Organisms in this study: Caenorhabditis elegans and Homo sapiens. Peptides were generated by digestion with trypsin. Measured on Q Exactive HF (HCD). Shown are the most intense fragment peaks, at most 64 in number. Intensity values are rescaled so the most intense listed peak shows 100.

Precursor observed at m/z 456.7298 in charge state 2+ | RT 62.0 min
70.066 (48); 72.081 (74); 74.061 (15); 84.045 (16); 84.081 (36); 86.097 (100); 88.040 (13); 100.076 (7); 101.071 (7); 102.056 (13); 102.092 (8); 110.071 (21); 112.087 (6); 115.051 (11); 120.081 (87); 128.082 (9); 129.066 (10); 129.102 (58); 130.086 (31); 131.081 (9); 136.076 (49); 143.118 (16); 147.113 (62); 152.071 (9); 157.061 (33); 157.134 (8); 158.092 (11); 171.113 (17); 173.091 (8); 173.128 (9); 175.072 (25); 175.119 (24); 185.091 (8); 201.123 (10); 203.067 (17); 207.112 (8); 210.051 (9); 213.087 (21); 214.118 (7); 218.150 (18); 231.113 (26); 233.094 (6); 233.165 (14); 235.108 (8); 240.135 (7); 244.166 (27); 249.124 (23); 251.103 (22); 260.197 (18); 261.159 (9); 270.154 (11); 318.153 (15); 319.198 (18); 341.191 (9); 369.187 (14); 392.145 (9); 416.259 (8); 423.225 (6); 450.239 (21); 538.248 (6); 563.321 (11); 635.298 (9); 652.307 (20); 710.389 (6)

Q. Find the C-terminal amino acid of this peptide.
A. Lysine, i.e. K.

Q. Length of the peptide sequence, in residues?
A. Residue count: 8.

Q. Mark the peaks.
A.
  74.061 immonium T
  84.081 immonium K-NH3
  86.097 immonium L/I
  88.040 immonium D
  120.081 immonium F
  129.102 y1-H2O+
  130.086 y1-NH3+
  147.113 y1+
  175.072 a2+
  201.123 y2-NH3+
  203.067 b2+
  218.150 y2+
  319.198 y3+
  450.239 y4+
  563.321 y5+
  710.389 y6+

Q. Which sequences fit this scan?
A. SDFIMTAK (prob. 0.99)

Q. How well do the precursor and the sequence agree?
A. Calc. m/z 456.7284, error +3.1 ppm.

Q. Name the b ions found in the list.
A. b2.

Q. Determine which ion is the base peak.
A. The peak at m/z 86.097 is immonium L/I: the immonium ion of leucine or isoleucine.

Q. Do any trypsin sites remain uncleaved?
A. There are none.